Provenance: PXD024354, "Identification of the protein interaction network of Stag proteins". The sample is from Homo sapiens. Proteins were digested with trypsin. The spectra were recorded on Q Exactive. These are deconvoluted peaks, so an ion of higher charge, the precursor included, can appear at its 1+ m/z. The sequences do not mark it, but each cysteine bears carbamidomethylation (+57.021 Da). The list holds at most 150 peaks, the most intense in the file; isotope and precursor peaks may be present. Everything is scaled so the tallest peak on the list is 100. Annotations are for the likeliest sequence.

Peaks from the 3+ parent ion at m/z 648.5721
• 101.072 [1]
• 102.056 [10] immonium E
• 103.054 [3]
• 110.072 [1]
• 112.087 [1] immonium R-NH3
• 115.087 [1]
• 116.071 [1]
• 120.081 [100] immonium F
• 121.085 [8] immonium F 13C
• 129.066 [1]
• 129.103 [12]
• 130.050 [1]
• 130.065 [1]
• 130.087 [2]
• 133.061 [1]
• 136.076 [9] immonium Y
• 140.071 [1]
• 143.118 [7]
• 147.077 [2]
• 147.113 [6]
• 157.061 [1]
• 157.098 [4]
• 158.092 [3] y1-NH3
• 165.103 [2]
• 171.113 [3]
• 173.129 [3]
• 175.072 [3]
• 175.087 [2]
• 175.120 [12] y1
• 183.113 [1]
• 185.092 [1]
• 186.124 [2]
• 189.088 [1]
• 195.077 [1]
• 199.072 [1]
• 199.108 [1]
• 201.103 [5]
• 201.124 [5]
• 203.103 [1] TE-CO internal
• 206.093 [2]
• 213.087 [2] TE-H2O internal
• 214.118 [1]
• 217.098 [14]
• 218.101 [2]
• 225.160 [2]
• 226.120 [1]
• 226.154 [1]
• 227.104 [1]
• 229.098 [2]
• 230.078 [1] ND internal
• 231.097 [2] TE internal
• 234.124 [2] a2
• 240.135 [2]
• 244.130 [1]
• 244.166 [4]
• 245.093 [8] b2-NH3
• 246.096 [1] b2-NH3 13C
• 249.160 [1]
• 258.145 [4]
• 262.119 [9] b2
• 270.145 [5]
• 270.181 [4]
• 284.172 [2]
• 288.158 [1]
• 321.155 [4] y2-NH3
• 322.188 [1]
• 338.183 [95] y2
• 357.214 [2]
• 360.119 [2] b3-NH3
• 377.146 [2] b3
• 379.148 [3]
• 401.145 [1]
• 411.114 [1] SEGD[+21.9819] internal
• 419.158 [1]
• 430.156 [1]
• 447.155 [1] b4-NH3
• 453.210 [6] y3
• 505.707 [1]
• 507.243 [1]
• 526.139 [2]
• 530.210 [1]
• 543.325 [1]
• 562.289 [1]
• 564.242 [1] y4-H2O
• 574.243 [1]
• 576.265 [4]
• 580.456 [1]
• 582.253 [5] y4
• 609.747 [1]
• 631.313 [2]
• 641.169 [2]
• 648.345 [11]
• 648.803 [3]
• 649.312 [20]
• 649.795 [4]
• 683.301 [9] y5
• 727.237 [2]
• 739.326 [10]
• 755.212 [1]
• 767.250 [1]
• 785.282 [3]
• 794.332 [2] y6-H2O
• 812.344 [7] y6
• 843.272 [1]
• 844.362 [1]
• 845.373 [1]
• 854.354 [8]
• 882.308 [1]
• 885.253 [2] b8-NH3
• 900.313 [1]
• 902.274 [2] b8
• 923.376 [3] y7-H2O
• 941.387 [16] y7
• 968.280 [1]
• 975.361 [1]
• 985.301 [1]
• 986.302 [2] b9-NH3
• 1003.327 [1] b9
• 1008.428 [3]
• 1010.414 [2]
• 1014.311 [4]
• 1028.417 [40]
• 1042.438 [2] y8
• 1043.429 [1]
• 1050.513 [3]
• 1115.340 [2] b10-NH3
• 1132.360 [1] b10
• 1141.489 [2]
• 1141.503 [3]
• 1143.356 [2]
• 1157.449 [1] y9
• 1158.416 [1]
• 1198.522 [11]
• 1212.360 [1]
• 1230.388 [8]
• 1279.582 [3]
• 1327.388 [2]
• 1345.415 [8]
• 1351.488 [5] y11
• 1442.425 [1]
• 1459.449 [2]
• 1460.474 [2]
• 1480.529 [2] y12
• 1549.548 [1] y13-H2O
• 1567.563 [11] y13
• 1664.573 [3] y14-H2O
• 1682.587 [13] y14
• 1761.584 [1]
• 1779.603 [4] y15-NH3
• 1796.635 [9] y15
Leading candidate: FNDSEGDDTEETEDYR, carrying a sodium ion in place of a proton (+21.982 Da) at an undetermined site
Conf.: strong, 90%